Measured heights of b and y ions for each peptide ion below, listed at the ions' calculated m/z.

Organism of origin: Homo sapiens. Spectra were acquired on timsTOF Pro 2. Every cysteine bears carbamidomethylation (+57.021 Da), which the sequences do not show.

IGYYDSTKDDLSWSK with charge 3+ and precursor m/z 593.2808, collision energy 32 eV
234.145 397 y2
334.176 477 b3
420.224 381 y3
489.748 427 y8^2
507.256 331 y4
620.340 191 y5
636.293 326 b11^2
641.302 361 y11^2
699.298 166 b6
722.833 417 y12^2
735.367 301 y6
804.365 788 y13^2
816.365 266 b14^2
832.876 999 y14^2
850.394 261 y7
978.489 196 y8
1079.537 161 y9
1158.495 161 b10
1166.569 211 y10
1281.596 50 y11
1444.659 321 y12

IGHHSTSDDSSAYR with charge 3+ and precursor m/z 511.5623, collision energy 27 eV
338.182 911 y2
360.675 999 b7^2
409.219 950 y3
418.188 833 b8^2
445.231 578 b4
475.702 911 b9^2
496.251 656 y4
519.218 421 b10^2
532.263 607 b5
583.283 940 y5
613.258 696 y11^2
681.787 588 y12^2
698.310 421 y6
710.298 696 y13^2
813.337 225 y7
835.369 255 b8
900.369 774 y8
950.396 480 b9
1088.449 588 y10

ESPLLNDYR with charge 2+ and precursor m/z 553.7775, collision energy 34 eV
338.182 383 y2
453.209 486 y3
567.252 438 y4
680.336 999 y5
769.373 329 b7
793.420 417 y6
890.473 657 y7

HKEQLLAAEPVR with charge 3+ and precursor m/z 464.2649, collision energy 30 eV
266.161 190 b2
318.677 398 b5^2
371.240 570 y3
446.256 496 b8^2
500.283 141 y4
523.262 999 b4
563.317 135 y10^2
571.320 509 y5
636.346 349 b5
642.357 956 y6
749.430 251 b6
755.441 496 y7
1020.547 355 b9

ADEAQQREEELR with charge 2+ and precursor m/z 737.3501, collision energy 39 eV
288.203 596 y2
316.114 817 b3
417.246 999 y3
675.331 403 y5
799.369 442 b7
928.412 471 b8
1186.497 922 b10
1299.581 394 b11

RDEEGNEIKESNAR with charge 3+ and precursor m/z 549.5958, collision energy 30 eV
201.093 534 b3^2
360.199 471 y3
409.230 540 y7^2
447.231 245 y4
530.221 622 b4
576.274 691 y5
587.242 327 b5
701.285 521 b6
704.369 377 y6
817.453 408 y7
830.328 999 b7
943.412 57 b8

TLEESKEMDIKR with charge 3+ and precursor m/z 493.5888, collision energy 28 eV
215.139 351 b2
303.214 939 y2
416.298 483 y3
503.771 692 y8^2
531.325 346 y4
568.292 461 y9^2
632.814 999 y10^2
662.365 439 y5
791.408 428 y6
919.503 335 y7
1006.535 225 y8

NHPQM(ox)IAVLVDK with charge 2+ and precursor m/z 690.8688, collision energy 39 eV
262.140 728 y2
361.208 313 y3
474.292 195 y4
477.220 508 b4
624.256 787 b5
644.398 440 y6
737.340 491 b6
757.482 847 y7
808.377 669 b7
904.517 93 y8
907.445 999 b8
1020.530 169 b9
1032.576 491 y9
1119.598 322 b10
1129.629 483 y10
1234.625 432 b11

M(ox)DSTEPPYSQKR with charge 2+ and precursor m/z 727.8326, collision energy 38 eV
263.070 520 b2
303.214 694 y2
451.149 527 b4
518.305 354 y4
580.192 715 b5
677.245 132 b6
681.368 361 y5
778.421 541 y6
875.473 999 y7
937.361 506 b8
1004.516 139 y8
1105.564 562 y9
1192.596 270 y10

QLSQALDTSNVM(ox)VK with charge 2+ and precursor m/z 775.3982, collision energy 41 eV
242.150 456 b2
329.182 353 b3
393.217 620 y3
457.241 542 b4
528.278 740 b5
641.362 77 b6
693.360 233 y6
794.408 439 y7
857.436 301 b8
909.435 913 y8
1022.519 999 y9
1093.556 534 y10
1157.580 319 b11
1221.614 215 y11
1308.646 362 y12
1421.730 413 y13

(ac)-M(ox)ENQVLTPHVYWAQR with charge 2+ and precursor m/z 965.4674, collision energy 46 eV
374.215 468 y3
433.139 657 b3
560.294 524 y4
561.197 412 b4
660.266 810 b5
723.357 999 y5
773.350 238 b6
822.426 482 y6
874.398 384 b7
959.485 245 y7
1056.537 203 y8
1108.509 140 b9
1157.585 636 y9
1270.669 524 y10
1369.738 314 y11
1556.720 245 b12

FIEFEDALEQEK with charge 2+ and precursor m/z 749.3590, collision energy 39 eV
276.155 924 y2
390.202 893 b3
533.257 765 y4
646.341 617 y5
717.378 531 y6
832.405 999 y7
961.447 680 y8
1108.516 872 y9
1237.558 351 y10